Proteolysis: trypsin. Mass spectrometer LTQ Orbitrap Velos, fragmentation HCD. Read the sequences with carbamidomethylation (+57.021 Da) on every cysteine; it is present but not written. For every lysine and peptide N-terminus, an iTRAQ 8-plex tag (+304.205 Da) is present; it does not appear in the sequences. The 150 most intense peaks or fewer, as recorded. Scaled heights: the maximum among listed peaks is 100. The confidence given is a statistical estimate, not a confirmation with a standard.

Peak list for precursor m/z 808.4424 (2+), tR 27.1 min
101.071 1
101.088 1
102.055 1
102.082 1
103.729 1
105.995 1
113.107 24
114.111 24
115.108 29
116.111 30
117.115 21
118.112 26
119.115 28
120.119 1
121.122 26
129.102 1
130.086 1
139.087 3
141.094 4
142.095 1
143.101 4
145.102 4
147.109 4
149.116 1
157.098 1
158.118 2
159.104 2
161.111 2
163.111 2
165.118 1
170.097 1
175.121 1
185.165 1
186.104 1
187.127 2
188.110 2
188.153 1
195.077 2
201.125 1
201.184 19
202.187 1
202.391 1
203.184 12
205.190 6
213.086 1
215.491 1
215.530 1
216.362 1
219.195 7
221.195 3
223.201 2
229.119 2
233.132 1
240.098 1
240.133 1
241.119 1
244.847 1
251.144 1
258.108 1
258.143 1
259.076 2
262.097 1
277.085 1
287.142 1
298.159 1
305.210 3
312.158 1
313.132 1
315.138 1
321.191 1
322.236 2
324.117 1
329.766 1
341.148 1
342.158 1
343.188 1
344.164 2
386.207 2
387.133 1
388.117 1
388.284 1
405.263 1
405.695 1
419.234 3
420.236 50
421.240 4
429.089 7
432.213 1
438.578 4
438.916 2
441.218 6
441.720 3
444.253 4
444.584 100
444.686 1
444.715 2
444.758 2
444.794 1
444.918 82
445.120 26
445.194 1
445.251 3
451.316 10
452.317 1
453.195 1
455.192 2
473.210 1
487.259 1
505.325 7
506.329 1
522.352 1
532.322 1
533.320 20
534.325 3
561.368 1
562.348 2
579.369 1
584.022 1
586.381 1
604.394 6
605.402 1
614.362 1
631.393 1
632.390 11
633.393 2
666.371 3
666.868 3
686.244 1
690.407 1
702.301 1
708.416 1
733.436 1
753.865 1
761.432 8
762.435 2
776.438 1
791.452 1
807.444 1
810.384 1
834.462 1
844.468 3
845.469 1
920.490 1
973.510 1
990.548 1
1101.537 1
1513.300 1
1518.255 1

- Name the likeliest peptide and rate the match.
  {"DLVEM(+15.99)EQK": 0.99}

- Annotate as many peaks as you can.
  101.071: immonium Q | 102.055: immonium E | 113.107: reporter | 114.111: reporter | 115.108: reporter | 116.111: reporter | 117.115: reporter | 118.112: reporter | 119.115: reporter | 120.119: reporter | 121.122: reporter | 305.210: whole tag | 420.236: b1 | 421.240: b1+i | 451.316: y1 | 452.317: y1+i | 505.325: a2 | 506.329: a2+i | 533.320: b2 | 534.325: b2+i | 561.368: y2-H2O | 562.348: y2-NH3 | 579.369: y2 | 604.394: a3 | 605.402: a3+i | 632.390: b3 | 633.393: b3+i | 690.407: y3-H2O | 708.416: y3 | 733.436: a4 | 761.432: b4 | 762.435: b4+i | 776.438: prec-CH4SO(2+) | 791.452: y4-CH4SO | 844.468: b5-CH4SO | 845.469: b5-CH4SO+i | 920.490: y5-CH4SO | 973.510: b6-CH4SO

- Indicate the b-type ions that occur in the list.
  b1, b2, b3 and b4.

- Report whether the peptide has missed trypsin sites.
  No site was missed.

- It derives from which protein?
  Golgin B1 (Golgb1, G3V6A8, Rattus norvegicus), residues 2681 to 2688.

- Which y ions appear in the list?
  y1, y2 and y3.